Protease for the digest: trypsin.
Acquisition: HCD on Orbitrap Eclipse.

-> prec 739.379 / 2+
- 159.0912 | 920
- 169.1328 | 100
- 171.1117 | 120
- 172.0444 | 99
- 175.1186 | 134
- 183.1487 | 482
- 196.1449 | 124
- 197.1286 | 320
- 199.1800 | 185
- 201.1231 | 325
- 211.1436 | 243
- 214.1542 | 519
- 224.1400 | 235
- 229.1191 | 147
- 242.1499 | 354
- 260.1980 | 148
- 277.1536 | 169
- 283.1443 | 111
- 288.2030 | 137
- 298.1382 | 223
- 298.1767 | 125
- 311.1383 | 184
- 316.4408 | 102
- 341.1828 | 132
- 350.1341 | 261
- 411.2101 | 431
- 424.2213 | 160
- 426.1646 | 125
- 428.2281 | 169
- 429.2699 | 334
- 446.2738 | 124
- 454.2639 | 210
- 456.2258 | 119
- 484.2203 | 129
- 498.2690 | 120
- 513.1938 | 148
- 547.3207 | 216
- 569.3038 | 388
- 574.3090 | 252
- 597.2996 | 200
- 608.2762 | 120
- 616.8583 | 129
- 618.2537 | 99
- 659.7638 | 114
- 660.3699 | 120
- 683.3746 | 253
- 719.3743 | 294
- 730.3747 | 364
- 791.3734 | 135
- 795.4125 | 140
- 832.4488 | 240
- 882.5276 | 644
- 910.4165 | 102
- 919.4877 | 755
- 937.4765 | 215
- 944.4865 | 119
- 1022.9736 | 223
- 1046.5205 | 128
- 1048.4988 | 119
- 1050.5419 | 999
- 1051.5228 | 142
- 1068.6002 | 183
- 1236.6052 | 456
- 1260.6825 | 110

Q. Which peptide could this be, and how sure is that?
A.
1. QLWMSLGDTWLK	99%

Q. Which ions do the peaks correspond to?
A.
y9 1050.5419
immonium W 159.0912
y8 919.4877
a2 214.1542
y10 1236.6052
b3-NH3 411.2101
parent-H2O^2 730.3747
b2 242.1499
int(SL) 201.1231
y6 719.3743
y7 832.4488
b2-H2O 224.1400
y4 547.3207
b3 428.2281
y2 260.1980
y3 446.2738
int(LG) 171.1117

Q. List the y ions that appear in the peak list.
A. y2, y3, y4, y6, y7, y8, y9 and y10.

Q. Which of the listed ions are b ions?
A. b2 and b3.

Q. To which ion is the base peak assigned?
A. The signal at m/z 1050.5419 corresponds to y9, namely the last 9 residues (MSLGDTWLK), charge 1+.

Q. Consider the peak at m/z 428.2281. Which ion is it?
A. The ion observed at m/z 428.2281 is b3. It represents the first 3 residues (QLW), charge 1+.